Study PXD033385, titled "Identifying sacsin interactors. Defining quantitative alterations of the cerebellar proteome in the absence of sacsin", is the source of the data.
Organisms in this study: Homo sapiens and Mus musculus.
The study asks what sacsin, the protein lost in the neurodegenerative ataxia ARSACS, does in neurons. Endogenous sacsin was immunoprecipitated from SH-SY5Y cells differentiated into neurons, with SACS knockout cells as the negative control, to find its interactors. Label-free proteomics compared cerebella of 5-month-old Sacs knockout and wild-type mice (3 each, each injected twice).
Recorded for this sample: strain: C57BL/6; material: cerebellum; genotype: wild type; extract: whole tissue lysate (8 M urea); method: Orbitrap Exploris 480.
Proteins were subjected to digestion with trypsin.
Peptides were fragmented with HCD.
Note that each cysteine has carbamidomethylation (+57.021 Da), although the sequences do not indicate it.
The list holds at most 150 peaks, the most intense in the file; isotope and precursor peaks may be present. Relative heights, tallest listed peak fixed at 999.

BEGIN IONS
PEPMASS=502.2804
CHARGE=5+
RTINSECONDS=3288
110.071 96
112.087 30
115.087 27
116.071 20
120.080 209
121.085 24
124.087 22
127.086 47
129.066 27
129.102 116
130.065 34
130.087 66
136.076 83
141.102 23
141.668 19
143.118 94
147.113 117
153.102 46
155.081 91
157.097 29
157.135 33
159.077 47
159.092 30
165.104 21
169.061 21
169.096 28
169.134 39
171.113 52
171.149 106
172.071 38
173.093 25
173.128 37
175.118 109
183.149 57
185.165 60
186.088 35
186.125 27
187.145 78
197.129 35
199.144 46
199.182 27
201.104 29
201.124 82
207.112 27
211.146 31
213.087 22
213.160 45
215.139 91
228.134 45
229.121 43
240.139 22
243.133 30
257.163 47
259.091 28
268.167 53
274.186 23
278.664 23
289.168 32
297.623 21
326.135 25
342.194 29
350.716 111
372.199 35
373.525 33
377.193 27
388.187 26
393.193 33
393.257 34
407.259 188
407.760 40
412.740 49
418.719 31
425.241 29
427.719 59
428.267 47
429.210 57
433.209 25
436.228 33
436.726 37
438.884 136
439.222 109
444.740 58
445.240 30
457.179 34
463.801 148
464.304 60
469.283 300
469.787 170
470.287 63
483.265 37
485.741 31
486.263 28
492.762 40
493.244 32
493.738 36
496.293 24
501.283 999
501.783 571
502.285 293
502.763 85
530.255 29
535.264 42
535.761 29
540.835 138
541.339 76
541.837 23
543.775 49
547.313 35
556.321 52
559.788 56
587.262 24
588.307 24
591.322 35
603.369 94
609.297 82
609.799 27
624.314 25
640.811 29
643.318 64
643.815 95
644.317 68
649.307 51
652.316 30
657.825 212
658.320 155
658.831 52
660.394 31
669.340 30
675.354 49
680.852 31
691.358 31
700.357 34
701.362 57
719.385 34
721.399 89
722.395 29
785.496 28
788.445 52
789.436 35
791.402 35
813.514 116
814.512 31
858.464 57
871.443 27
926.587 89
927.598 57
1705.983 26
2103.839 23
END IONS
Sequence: HRIPVPILPGLPMNNHGNYIVR
ID confidence: very high
Runners-up: none in contention
PTMs: none
Calculated monoisotopic mass: 2506.3743 Da
Share of listed intensity explained: 29%
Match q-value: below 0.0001
Taxon: Mus musculus
Identified fragments:
prec(5+) 502.285
y11(2+) 657.825
b3 407.259
b8(2+) 463.801
b10(2+) 540.835
y11(3+) 438.884
b7 813.514
b6(2+) 350.716
y1 175.118
y11(3+) iso1 439.222
H immonium 110.071
b5 603.369
b8 926.587
y6 721.399
Y immonium 136.076
y10(2+) 609.297
b10(2+) iso1 541.339
b8(2+) iso1 464.304
y7 858.464
b8 iso1 927.598
int(LPG) 268.167
y11-NH3(2+) 649.307
y9(2+) 543.775
y2-NH3 257.163
y9-NH3(2+) 535.264
y14(2+) 791.402
b7 iso1 814.512
R-NH3 immonium 112.087
y9-NH3(2+) iso1 535.761
y10(2+) iso1 609.799
y2 274.186
b10(2+) iso2 541.837